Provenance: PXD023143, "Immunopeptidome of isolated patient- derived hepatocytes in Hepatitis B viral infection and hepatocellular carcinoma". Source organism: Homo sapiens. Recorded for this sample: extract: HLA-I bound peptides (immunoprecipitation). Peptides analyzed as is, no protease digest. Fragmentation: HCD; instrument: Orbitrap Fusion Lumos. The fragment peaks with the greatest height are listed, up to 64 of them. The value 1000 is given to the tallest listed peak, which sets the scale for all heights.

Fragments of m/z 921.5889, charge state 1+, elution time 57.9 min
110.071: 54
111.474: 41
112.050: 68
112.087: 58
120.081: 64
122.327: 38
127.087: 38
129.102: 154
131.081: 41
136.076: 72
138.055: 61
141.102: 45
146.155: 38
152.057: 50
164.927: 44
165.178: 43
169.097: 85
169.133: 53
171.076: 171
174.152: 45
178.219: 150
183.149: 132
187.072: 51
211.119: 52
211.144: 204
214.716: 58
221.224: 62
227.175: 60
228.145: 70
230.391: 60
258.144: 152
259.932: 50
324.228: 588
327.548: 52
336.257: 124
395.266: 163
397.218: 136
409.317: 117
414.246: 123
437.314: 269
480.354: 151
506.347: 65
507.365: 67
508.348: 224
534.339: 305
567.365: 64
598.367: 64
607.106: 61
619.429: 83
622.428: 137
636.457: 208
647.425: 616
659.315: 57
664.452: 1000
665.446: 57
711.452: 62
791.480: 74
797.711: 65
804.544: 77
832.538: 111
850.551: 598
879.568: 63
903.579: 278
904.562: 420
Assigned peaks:
112.09  R-NH3 immonium
141.10  PA-CO internal
169.10  PA internal
183.15  a2
211.14  b2
227.18  LL internal
228.15  AR internal
258.14  y3
324.23  b3
395.27  PLLA internal
397.22  y4-NH3
409.32  a4
414.25  y4
437.31  b4
480.35  a5
508.35  b5
598.37  y6
636.46  a6
647.43  b6-NH3
664.45  b6
711.45  y7
791.48  y8-NH3
804.54  a8
832.54  b8
903.58  prec-H2O
904.56  prec-NH3
Sequence: LPLLARPAA - 99%
Mods: none
Molecular formula: C43H76N12O10
Theoretical neutral mass: 920.5807 Da
Error: +1.0 ppm
Matched intensity: 62%
Backbone bonds with an ion: 6 of 8
Residues the ladder does not order: L1-P2, P7-A8